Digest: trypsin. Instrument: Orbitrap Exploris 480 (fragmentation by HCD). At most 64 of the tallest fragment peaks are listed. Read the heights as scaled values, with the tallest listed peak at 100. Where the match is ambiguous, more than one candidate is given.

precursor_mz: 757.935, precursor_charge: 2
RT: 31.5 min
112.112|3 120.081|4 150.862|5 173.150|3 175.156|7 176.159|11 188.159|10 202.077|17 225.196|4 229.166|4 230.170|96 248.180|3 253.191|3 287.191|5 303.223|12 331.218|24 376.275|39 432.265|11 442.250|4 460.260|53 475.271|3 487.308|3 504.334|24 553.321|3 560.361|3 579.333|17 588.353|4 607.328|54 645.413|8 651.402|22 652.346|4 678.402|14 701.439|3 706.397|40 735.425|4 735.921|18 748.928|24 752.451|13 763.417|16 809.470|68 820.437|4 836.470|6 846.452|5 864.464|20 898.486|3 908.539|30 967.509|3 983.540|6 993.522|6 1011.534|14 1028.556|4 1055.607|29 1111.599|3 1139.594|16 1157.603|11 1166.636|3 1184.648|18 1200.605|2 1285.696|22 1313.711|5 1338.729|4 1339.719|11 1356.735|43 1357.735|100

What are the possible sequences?
* (tmt)-TEFVGTFQK(tmt): 99%

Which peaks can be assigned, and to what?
{"y1 +K(tmt)": 376.275, "y2 +Q": 504.334, "y3 +F": 651.402, "y4 +T": 752.451, "y5 +G": 809.470, "y6 +V": 908.539, "y7 +F": 1055.607, "y8 +E": 1184.648, "b1 +(tmt)-T": 331.218, "b2 +E": 460.260, "b3 +F": 607.328, "b4 +V": 706.397, "b5 +G": 763.417, "b6 +T": 864.464, "b7 +F": 1011.534, "b8 +Q": 1139.594, "y2-NH3": 487.308, "y4-NH3": 735.425, "y8-H2O": 1166.636, "b2-H2O": 442.250, "b6-H2O": 846.452, "b7-H2O": 993.522, "a1": 303.223, "a2": 432.265, "a3": 579.333, "a4": 678.402, "a6": 836.470, "a7": 983.540, "a8": 1111.599, "parent-H2O^2": 748.928, "imm. F": 120.081, "cleaved tag": 230.170}